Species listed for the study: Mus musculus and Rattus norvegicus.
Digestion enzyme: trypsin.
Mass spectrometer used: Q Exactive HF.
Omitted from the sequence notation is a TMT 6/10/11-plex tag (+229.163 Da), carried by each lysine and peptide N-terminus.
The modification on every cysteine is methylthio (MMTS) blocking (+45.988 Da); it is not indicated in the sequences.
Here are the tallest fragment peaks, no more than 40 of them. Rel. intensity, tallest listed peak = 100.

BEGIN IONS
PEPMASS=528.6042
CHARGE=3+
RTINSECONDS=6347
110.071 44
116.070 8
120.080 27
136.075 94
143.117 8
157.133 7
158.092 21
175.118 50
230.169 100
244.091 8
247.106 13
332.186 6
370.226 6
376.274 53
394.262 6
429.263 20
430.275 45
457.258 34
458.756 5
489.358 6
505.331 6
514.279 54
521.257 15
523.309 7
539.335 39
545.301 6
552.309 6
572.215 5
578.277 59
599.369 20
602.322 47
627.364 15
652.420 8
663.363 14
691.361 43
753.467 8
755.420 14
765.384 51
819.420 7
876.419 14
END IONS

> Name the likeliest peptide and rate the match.
M(ox)GSGIQYGDAALR, probability 99%

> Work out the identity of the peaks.
| m/z | ion |
|---|---|
| 136.075 | Y immonium |
| 158.092 | y1-NH3 |
| 175.118 | y1 |
| 230.169 | cleaved tag |
| 244.091 | int(GDA) |
| 370.226 | b2-CH4SO |
| 430.275 | y4 |
| 457.258 | b3-CH4SO |
| 514.279 | b4-CH4SO |
| 521.257 | b3 |
| 545.301 | y5 |
| 578.277 | b4 |
| 602.322 | y6 |
| 627.364 | b5-CH4SO |
| 663.363 | a5 |
| 691.361 | b5 |
| 755.420 | b6-CH4SO |
| 765.384 | y7 |
| 819.420 | b6 |
| 876.419 | y8-NH3 |

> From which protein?
Ras-related protein Rab-4A (Rab4a, P56371, Mus musculus), residues 188 to 200 (not unique: other genes encoding it, 1).

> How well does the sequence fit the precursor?
The theoretical value, m/z 528.6065, yields a relative error of -4.3 ppm.